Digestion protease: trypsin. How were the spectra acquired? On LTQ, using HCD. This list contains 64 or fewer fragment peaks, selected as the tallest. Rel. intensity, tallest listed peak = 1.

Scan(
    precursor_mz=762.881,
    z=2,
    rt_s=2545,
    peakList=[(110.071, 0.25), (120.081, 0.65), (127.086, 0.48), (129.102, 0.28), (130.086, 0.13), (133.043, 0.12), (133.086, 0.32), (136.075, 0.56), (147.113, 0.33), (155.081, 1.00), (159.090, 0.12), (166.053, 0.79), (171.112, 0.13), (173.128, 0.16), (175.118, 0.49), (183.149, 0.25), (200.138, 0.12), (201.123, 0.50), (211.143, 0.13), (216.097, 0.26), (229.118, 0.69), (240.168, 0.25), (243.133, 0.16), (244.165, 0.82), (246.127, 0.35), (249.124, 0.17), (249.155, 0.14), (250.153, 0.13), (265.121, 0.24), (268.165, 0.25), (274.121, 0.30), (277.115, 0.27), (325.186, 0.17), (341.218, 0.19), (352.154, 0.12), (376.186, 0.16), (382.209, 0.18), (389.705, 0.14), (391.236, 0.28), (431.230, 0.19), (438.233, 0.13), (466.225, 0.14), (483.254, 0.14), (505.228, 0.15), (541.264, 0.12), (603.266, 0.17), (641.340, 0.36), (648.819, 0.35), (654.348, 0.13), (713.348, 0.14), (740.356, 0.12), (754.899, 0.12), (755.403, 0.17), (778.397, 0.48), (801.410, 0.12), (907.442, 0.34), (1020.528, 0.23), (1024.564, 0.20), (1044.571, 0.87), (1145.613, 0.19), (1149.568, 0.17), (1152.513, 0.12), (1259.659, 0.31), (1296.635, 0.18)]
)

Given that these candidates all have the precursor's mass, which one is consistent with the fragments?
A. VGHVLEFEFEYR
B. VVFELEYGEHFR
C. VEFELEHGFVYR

C: VEFELEHGFVYR. Matched b and y ions by option: 2 for A, 2 for B and 13 for C.

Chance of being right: 99%
Peak assignments:
- immonium H, 110.071
- immonium F, 120.081
- immonium Y, 136.075
- y1, 175.118
- a2, 201.123
- b2, 229.118
- b3, 376.186
- y6++, 389.705
- b4, 505.228
- y5, 641.340
- y10++, 648.819
- y11++, 713.348
- y6, 778.397
- y7, 907.442
- y8, 1020.528
- y9, 1149.568
- y10, 1296.635